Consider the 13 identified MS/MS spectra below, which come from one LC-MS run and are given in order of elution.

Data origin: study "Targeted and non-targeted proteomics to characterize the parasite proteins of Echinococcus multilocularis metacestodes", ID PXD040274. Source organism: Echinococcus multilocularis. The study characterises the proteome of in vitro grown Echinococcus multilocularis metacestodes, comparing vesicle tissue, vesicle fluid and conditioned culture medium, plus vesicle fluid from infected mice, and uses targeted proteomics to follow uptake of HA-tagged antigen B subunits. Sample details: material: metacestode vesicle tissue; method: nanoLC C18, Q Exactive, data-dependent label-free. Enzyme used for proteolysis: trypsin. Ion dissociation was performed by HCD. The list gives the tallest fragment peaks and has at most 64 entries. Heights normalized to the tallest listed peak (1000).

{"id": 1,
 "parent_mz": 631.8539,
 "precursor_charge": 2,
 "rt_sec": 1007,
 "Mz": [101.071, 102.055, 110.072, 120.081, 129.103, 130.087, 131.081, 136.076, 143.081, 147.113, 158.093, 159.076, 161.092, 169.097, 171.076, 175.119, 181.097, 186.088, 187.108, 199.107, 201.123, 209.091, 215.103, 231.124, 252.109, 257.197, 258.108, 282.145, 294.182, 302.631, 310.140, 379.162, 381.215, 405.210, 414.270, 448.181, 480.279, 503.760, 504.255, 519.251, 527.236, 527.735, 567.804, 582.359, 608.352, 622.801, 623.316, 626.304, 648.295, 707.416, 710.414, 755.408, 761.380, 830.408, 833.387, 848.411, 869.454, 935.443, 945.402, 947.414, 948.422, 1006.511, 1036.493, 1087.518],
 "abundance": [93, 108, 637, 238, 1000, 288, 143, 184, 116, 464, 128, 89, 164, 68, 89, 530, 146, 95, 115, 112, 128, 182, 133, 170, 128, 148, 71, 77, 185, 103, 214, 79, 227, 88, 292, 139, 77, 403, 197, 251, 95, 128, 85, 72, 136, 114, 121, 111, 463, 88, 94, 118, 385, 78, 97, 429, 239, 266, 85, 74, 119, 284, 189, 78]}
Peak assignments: 101.071 immonium Q, 110.072 immonium H, 120.081 immonium F, 129.103 y1-H2O+, 130.087 y1-NH3+, 147.113 y1+, 257.197 b2+, 294.182 y2+, 381.215 y3+, 480.279 y4+, 503.760 y8++, 527.236 HNFQ internal, 567.804 y9++, 755.408 y6+, 869.454 y7+, 1006.511 y8+
Proposed peptide: KKHNFQVSFK - 0.99
Modifications: none; Mass error: +0.1 ppm; Backbone bonds with an ion: 8 of 9; Precursor neutral mass: 1261.693 Da; Stretches of unproven order: F5-Q6

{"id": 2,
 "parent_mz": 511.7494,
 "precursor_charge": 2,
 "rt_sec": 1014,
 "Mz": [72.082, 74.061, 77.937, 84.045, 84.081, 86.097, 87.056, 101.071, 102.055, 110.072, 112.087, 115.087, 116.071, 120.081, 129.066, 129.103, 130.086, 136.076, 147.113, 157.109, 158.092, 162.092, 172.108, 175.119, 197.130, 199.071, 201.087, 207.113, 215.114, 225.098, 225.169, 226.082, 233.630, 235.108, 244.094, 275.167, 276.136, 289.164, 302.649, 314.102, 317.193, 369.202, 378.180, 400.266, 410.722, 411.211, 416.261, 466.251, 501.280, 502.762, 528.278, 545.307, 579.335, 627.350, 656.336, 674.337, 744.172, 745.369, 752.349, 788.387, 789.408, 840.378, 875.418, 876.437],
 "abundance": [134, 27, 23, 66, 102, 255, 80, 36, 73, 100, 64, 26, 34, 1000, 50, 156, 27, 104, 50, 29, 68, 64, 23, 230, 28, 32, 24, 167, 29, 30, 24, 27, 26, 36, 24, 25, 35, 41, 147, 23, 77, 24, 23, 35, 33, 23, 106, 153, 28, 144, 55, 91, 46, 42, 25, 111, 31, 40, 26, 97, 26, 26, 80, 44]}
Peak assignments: 72.082 immonium V, 84.045 immonium E-H2O, 87.056 immonium N, 102.055 immonium E, 112.087 immonium R-NH3, 120.081 immonium F, 157.109 y1-H2O+, 158.092 y1-NH3+, 175.119 y1+, 207.113 a2+, 226.082 NE-H2O internal, 235.108 b2+, 244.094 NE internal, 317.193 y3+, 416.261 y4+, 528.278 y5-NH3+, 545.307 y5+, 656.336 y6-H2O+, 674.337 y6+, 788.387 y7+, 875.418 y8+
Proposed peptide: FSNEEVAAR - 0.99
Modifications: none; Mass error: +1.3 ppm; Backbone bonds with an ion: 7 of 8; Precursor neutral mass: 1021.484 Da; Stretches of unproven order: none

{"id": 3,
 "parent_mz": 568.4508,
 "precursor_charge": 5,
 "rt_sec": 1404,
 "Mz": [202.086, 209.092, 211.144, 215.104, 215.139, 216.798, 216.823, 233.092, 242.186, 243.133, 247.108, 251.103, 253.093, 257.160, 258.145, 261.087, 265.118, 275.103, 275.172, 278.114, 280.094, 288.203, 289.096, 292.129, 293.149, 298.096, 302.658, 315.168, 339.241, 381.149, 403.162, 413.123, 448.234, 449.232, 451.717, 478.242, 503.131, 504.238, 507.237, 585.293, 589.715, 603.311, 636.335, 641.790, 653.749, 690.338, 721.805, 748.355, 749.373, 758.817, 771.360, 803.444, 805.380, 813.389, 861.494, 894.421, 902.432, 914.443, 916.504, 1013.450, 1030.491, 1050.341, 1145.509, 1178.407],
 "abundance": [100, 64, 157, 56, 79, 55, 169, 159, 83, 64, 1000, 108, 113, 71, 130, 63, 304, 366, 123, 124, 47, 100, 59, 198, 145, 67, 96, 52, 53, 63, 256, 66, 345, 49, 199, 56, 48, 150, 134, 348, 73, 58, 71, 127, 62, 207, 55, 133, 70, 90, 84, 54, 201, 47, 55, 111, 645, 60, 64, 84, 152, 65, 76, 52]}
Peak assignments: 211.144 PL internal, 242.186 LK internal, 253.093 HD internal, 265.118 a2+, 275.103 b2-H2O+, 288.203 y2+, 289.096 C[Carbamidomethyl]Q internal, 292.129 YQ internal, 293.149 y4++, 298.096 C[Carbamidomethyl]H internal, 315.168 KAD internal, 339.241 PLK internal, 381.149 HDQ internal, 403.162 b3-H2O+, 413.123 C[Carbamidomethyl]HD internal, 448.234 y3+, 451.717 y7++, 507.237 y8-NH3++, 585.293 y4+, 641.790 y10++, 721.805 y11++, 748.355 y5+, 805.380 y6+, 902.432 y7+, 1013.450 y8-NH3+, 1030.491 y8+, 1145.509 y9+
Proposed peptide: EYQPLKADC[Carbamidomethyl]QYC[Carbamidomethyl]HDQPGYHC[Carbamidomethyl]IR - 0.90
Modifications: carbamidomethylation on C9, carbamidomethylation on C12 and carbamidomethylation on C20; Mass error: +2.4 ppm; Backbone bonds with an ion: 10 of 21; Precursor neutral mass: 2837.218 Da; Stretches of unproven order: E1-Y11, I21-R22

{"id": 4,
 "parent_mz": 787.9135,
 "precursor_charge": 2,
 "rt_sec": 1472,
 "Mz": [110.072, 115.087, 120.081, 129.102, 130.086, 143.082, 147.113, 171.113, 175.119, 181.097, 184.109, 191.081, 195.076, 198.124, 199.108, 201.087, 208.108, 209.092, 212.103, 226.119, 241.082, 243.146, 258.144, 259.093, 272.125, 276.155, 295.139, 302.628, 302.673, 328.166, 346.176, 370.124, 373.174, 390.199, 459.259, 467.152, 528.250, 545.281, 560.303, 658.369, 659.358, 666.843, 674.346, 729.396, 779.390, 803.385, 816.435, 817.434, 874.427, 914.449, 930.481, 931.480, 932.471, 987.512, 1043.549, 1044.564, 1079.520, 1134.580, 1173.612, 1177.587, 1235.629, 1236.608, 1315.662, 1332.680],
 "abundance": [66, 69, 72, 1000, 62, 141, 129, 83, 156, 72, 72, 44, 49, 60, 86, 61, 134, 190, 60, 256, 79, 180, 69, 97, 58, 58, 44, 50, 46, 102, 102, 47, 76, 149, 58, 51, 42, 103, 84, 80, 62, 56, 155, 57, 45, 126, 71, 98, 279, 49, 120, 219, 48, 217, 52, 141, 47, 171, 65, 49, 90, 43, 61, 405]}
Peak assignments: 120.081 immonium F, 129.102 y1-H2O+, 130.086 y1-NH3+, 147.113 y1+, 226.119 b2-NH3+, 243.146 b2+, 258.144 y2-H2O+, 276.155 y2+, 328.166 PTF-H2O internal, 346.176 PTF internal, 373.174 y3-NH3+, 390.199 y3+, 459.259 PTFL internal, 560.303 y5+, 666.843 y12++, 674.346 y6+, 803.385 y7+, 874.427 y8+, 987.512 y9+, 1134.580 y10+, 1235.629 y11+, 1315.662 y12-NH3+, 1332.680 y12+
Proposed peptide: KNPTFLAENGLNEK - 0.99
Modifications: none; Mass error: +1.5 ppm; Backbone bonds with an ion: 11 of 13; Precursor neutral mass: 1573.812 Da; Stretches of unproven order: K1-N2, G10-L11
Likely co-fragmented peptide: AAEEELNSALNQQR, 2+, precursor 786.88. Ions: 143.082 b2+, 175.119 y1+, 272.125 b3+, 545.281 y4+, 729.396 y6+, 816.435 y7+, 930.481 y8+

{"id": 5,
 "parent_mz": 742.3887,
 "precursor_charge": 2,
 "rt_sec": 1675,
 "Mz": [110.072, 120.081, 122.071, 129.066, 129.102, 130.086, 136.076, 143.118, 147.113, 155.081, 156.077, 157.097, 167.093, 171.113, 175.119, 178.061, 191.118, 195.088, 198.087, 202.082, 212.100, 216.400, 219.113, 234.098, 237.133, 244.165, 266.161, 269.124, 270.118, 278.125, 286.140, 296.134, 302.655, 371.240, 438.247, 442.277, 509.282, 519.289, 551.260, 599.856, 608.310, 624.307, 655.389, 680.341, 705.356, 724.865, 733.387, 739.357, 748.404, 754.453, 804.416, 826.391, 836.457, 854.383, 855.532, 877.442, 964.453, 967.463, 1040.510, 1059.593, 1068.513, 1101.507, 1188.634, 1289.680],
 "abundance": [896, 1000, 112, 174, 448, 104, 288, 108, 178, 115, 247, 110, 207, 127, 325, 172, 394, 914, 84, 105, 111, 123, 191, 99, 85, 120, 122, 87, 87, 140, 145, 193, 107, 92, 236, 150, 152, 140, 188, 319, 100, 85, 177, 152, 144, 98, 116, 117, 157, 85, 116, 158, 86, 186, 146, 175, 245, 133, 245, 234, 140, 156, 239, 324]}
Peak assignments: 110.072 immonium H, 120.081 immonium F, 167.093 a2+, 195.088 b2+, 278.125 b3-H2O+, 296.134 b3+, 442.277 y4+, 655.389 y7+, 705.356 y14-NH3++, 733.387 prec-H2O++, 754.453 y8+, 1059.593 y11+, 1188.634 y12+, 1289.680 y13+
Proposed peptide: GHTEGFTVGGVPVRA - 0.90
Modifications: none; Mass error: +3.3 ppm; Backbone bonds with an ion: 6 of 14; Precursor neutral mass: 1482.763 Da; Stretches of unproven order: G1-H2, G5-T7, G9-V11, P12-A15

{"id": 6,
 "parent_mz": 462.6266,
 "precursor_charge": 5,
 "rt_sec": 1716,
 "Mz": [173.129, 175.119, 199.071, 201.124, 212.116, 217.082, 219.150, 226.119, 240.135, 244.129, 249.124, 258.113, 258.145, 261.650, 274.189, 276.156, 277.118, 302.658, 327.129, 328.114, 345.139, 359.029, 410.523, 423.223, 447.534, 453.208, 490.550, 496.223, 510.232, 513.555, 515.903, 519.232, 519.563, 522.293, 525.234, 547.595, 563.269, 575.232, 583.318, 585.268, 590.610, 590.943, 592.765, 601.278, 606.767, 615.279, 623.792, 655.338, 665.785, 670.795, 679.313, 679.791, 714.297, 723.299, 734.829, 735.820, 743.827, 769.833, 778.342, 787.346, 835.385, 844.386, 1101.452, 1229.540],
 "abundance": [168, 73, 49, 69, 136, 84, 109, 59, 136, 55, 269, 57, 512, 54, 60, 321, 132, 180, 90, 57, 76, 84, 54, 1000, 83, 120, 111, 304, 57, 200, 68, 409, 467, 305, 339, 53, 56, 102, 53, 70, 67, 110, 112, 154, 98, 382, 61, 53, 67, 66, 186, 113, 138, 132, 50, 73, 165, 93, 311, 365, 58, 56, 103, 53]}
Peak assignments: 173.129 SL-CO internal, 199.071 ES-H2O internal, 201.124 SL internal, 212.116 y3++, 217.082 ES internal, 226.119 b2-H2O+, 244.129 b2+, 249.124 FE-CO internal, 258.145 y2-H2O+, 261.650 y4++, 276.156 y2+, 277.118 FE internal, 327.129 QES-H2O internal, 345.139 QES internal, 410.523 b10+++, 423.223 y3+, 453.208 b11+++, 496.223 b12+++, 522.293 y4+, 525.234 b13+++, 575.232 b5+, 606.767 b10-NH3++, 615.279 b10++, 670.795 b11-NH3++, 679.313 b11++, 734.829 b12-H2O++, 743.827 b12++, 778.342 b13-H2O++, 787.346 b13++, 835.385 b14-NH3++, 1229.540 b10+
Proposed peptide: KDESDFDRVHQESLTVFEK - 0.99
Modifications: none; Mass error: -0.2 ppm; Backbone bonds with an ion: 9 of 18; Precursor neutral mass: 2308.097 Da; Stretches of unproven order: K1-D2, E3-D5, F6-H10, L14-T15, E18-K19

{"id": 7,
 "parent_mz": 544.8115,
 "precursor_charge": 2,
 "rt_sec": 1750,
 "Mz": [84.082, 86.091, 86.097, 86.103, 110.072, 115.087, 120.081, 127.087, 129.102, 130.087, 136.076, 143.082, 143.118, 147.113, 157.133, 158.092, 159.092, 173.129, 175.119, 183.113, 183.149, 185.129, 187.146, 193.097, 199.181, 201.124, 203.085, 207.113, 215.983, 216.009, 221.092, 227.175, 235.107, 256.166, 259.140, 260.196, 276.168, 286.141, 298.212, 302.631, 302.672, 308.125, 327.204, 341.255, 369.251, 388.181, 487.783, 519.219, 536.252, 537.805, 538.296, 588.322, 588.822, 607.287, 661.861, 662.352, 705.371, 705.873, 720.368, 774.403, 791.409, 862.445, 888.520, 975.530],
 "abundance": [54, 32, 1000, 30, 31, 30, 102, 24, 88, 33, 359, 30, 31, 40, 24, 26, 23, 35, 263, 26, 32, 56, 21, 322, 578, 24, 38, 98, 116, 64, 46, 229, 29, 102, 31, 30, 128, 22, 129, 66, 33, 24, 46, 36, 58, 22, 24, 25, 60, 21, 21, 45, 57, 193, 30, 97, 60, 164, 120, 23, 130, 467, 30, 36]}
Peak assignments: 86.097 immonium L/I, 115.087 AA-CO internal, 143.082 AA internal, 157.133 IA-CO internal, 158.092 y1-NH3+, 175.119 y1+, 185.129 IA internal, 199.181 a2+, 203.085 AM internal, 227.175 b2+, 256.166 IAA internal, 259.140 y2-NH3+, 276.168 y2+, 298.212 b3+, 327.204 AAIA internal, 341.255 a4+, 369.251 b4+, 388.181 y3-NH3+, 519.219 y4-NH3+, 536.252 y4+, 607.287 y5+, 720.368 y6+, 791.409 y7+, 862.445 y8+, 975.530 y9+
Proposed peptide: IIAAIAMETR - 0.99
Modifications: none; Mass error: +2.3 ppm; Backbone bonds with an ion: 8 of 9; Precursor neutral mass: 1087.608 Da; Stretches of unproven order: M7-E8

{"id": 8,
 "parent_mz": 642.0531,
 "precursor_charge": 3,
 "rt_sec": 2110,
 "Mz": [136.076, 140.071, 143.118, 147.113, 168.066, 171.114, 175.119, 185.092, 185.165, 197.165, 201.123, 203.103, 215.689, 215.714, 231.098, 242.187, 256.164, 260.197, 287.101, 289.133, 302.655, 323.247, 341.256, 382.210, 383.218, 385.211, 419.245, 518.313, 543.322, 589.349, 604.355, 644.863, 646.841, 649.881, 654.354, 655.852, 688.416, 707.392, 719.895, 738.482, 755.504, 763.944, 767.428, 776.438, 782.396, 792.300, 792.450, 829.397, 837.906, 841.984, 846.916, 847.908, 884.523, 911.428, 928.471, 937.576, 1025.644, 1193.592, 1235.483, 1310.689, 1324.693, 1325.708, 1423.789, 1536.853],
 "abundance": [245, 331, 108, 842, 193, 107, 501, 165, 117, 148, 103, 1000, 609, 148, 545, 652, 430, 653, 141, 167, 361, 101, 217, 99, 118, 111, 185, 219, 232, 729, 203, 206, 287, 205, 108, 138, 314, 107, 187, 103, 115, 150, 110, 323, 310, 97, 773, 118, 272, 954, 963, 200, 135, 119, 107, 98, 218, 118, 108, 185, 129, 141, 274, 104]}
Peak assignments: 147.113 y1+, 242.187 b2+, 260.197 y2+, 323.247 b3-H2O+, 341.256 b3+, 385.211 VGLD internal, 604.355 y17+++, 649.881 y12++, 707.392 y13++, 738.482 y7-NH3+, 755.504 y7+, 763.944 y14++, 767.428 b15-H2O++, 776.438 b15++, 792.450 y15++, 841.984 y16++, 1025.644 y10+
Proposed peptide: IKVGLDC[Carbamidomethyl]LGGRPALTIIK - 0.99
Modifications: carbamidomethylation on C7; Mass error: +1.8 ppm; Backbone bonds with an ion: 11 of 17; Precursor neutral mass: 1923.137 Da; Stretches of unproven order: C7-L8, G9-R11, P12-T15
Likely co-fragmented peptide: TEEC[Carbamidomethyl]DRLSNEVAVLMR, 3+, precursor 641.31. Ions: 175.119 y1+, 231.098 b2+, 419.245 y3+, 518.313 y4+, 589.349 y5+, 688.416 y6+

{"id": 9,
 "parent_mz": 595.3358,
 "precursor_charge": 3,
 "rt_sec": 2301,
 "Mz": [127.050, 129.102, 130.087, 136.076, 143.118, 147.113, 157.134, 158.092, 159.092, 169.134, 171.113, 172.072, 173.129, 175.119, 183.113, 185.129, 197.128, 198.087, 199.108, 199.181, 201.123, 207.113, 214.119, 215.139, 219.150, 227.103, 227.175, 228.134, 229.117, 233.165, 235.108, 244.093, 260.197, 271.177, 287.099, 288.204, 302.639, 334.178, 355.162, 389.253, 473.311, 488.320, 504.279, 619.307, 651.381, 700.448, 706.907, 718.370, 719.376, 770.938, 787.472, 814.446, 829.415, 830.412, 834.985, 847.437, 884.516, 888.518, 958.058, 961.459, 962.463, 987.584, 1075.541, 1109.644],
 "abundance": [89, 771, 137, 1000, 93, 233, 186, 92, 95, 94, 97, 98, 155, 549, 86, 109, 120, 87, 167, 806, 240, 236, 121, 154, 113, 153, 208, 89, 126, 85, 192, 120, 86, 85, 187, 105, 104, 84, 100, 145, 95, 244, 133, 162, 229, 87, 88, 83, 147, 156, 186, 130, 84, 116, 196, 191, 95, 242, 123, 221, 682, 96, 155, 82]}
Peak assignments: 129.102 y1-H2O+, 130.087 y1-NH3+, 147.113 y1+, 172.072 b2+, 260.197 y2+, 287.099 b3+, 473.311 y4+, 787.472 y7+, 888.518 y8+, 987.584 y9+
Proposed peptide: GNDLALGGVVTSNINVIK - 0.90
Modifications: none; Mass error: +0.9 ppm; Backbone bonds with an ion: 8 of 17; Precursor neutral mass: 1782.986 Da; Stretches of unproven order: G1-N2, L4-V9, S12-I14, N15-V16

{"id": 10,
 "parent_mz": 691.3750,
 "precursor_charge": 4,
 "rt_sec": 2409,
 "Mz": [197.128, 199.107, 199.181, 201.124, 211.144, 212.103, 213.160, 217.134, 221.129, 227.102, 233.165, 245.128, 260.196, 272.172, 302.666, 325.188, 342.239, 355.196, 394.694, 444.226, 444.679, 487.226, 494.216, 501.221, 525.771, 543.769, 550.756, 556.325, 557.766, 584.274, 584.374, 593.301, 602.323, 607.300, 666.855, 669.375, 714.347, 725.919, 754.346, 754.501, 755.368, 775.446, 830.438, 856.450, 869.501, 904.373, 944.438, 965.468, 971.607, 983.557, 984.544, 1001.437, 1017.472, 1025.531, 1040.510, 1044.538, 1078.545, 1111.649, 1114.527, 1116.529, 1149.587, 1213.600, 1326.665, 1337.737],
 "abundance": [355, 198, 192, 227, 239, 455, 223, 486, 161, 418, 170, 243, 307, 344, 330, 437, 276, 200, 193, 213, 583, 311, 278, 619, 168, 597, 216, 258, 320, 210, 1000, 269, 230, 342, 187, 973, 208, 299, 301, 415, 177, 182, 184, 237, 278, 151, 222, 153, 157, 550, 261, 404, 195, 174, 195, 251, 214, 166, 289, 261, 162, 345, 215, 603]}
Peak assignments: 197.128 b2+, 260.196 y2+, 325.188 LPN internal, 355.196 PEK internal, 494.216 b8++, 550.756 b9++, 556.325 y10++, 584.374 y5+, 607.300 b10++, 669.375 y12++, 725.919 y13++, 775.446 y14++, 869.501 y8+, 983.557 y9+, 1111.649 y10+, 1149.587 b10-CH4SO+, 1213.600 b10+, 1337.737 y12+
Proposed peptide: VPFETHEM[Oxidation]LIVLPEKNDGLPNLLK - 0.90
Modifications: oxidation on M8; Mass error: -0.6 ppm; Backbone bonds with an ion: 11 of 23; Precursor neutral mass: 2761.471 Da; Stretches of unproven order: V1-P2, F3-M8, P13-E14, D17-L19, P20-L22, L23-K24

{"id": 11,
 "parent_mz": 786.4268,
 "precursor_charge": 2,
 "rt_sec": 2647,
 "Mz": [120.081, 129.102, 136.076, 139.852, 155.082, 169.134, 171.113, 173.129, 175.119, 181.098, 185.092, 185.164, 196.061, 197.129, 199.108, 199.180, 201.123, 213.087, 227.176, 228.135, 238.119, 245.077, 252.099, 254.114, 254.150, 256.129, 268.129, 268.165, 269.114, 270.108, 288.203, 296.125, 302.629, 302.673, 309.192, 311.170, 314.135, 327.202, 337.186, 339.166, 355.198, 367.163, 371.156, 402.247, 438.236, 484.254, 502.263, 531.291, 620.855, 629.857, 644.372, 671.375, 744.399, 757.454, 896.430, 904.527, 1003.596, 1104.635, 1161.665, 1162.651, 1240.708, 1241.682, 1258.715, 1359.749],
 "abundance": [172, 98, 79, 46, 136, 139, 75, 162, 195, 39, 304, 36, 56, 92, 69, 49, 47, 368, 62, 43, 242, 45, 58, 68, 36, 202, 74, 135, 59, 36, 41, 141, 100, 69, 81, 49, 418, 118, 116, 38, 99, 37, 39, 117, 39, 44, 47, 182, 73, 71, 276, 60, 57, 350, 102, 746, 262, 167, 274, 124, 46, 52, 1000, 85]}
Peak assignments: 120.081 immonium F, 155.082 PG internal, 171.113 PT-CO internal, 173.129 TV-CO internal, 175.119 y1+, 181.098 PT-H2O internal, 185.092 a2+, 199.108 PT internal, 199.180 LL-CO internal, 201.123 TV internal, 213.087 b2+, 227.176 LL internal, 228.135 NL internal, 238.119 TPG-H2O internal, 256.129 TPG internal, 288.203 y2+, 296.125 b3-H2O+, 314.135 b3+, 355.198 PGTV internal, 402.247 y3+, 502.263 PGTVF internal, 531.291 y4+, 620.855 y11-H2O++, 629.857 y11++, 644.372 y5+, 671.375 y12-H2O++, 757.454 y6+, 904.527 y7+, 1003.596 y8+, 1104.635 y9+, 1161.665 y10+, 1240.708 y11-H2O+, 1241.682 y11-NH3+, 1258.715 y11+, 1359.749 y12+
Proposed peptide: DPTPGTVFLLENLR - 0.99
Modifications: none; Mass error: +2.3 ppm; Backbone bonds with an ion: 12 of 13; Precursor neutral mass: 1570.839 Da; Stretches of unproven order: D1-P2

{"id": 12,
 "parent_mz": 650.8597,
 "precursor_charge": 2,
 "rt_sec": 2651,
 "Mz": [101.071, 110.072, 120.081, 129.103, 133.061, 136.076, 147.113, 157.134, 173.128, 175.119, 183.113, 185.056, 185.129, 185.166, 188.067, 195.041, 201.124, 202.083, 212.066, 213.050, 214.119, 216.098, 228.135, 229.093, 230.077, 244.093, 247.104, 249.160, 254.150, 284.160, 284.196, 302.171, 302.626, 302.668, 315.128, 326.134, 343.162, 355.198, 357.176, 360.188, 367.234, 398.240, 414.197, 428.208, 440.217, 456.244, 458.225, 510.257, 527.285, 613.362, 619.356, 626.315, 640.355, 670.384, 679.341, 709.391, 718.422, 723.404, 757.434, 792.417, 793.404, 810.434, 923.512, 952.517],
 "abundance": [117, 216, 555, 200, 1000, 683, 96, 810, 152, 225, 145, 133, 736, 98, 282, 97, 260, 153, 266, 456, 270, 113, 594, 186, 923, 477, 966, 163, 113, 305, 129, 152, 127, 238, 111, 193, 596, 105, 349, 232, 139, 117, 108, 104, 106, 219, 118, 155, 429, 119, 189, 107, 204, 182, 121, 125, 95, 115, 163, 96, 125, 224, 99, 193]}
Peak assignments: 133.061 y1+, 157.134 a2+, 173.128 SI-CO internal, 183.113 SI-H2O internal, 185.129 b2+, 201.124 SI internal, 214.119 VN internal, 216.098 NE-CO internal, 228.135 LN internal, 229.093 y2-H2O+, 230.077 y2-NH3+, 244.093 NE internal, 247.104 y2+, 284.160 ITS-H2O internal, 284.196 b3+, 302.171 ITS internal, 343.162 y3-NH3+, 357.176 NEI internal, 360.188 y3+, 398.240 b4+, 456.244 y4-NH3+, 458.225 NEIT internal, 510.257 b5-NH3+, 527.285 b5+, 723.404 b7-H2O+, 810.434 b8-H2O+, 923.512 b9-H2O+
Proposed peptide: AIVNEITSILNN - 0.99
Modifications: none; Mass error: +1.1 ppm; Backbone bonds with an ion: 7 of 11; Precursor neutral mass: 1299.705 Da; Stretches of unproven order: A1-I2, I6-I9

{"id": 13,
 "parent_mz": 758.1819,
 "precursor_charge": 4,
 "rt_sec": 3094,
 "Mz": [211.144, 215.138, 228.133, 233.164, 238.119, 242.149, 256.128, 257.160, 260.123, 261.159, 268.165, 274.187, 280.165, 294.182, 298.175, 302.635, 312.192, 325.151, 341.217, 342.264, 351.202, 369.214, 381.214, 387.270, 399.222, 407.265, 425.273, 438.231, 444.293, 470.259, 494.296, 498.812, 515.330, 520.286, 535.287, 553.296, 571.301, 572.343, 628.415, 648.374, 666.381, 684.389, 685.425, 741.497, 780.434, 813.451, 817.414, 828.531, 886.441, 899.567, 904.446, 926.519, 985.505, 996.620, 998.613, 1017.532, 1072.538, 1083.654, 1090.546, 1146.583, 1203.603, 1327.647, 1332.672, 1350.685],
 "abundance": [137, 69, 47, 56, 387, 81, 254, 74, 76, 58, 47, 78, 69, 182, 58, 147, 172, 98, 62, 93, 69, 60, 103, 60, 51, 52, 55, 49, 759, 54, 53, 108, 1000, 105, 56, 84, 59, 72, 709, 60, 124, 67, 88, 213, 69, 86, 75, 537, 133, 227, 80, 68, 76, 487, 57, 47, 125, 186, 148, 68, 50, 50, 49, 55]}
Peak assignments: 211.144 PL internal, 215.138 LT internal, 233.164 IF-CO internal, 238.119 ASP-H2O internal, 242.149 LAG internal, 256.128 ASP internal, 257.160 y2-NH3+, 260.123 b3+, 261.159 IF internal, 274.187 y2+, 280.165 SPL-H2O internal, 294.182 PLT-H2O internal, 298.175 SPL internal, 312.192 PLT internal, 341.217 AGLV internal, 369.214 ASPL internal, 387.270 y3+, 399.222 SPLT internal, 425.273 PLTI internal, 444.293 y4+, 470.259 b5+, 498.812 y10++, 515.330 y5+, 520.286 PVVHS internal, 553.296 b6-H2O+, 571.301 b6+, 572.343 PLTIF internal, 628.415 y6+, 666.381 b7-H2O+, 684.389 b7+, 685.425 PLTIFL internal, 741.497 y7+, 813.451 b8-H2O+, 828.531 y8+, 899.567 y9+, 996.620 y10+, 1083.654 y11+
Proposed peptide: TASPLTIFLPVVHSPEASVSPASLLAGLVR - 0.90
Modifications: none; Mass error: +0.8 ppm; Backbone bonds with an ion: 14 of 29; Precursor neutral mass: 3028.698 Da; Stretches of unproven order: T1-S3, P4-L5, F8-V19, V29-R30